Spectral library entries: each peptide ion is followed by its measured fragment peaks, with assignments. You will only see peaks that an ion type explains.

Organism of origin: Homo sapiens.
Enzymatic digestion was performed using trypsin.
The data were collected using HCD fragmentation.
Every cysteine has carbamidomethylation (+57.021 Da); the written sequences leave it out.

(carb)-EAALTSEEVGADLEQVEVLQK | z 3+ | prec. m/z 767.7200
129.102 (32) <y1-H2O>
130.086 (16) <y1-NH3>
145.061 (13) <a1>
147.113 (36) <y1>
173.055 (49) <b1>
244.092 (100) <b2>
257.161 (12) <y2-H2O>
258.143 (16) <y2-NH3>
275.170 (19) <y2>
315.130 (84) <b3>
346.123 (11) <int SEE>
371.190 (11) <int LEQ>
388.257 (18) <y3>
428.214 (27) <b4>
487.322 (21) <y4>
529.264 (18) <b5>
616.368 (30) <y5>
715.439 (20) <y6>
972.546 (26) <y8>
1200.649 (11) <y10>
1328.710 (26) <y12>
Chance of being right: 0.99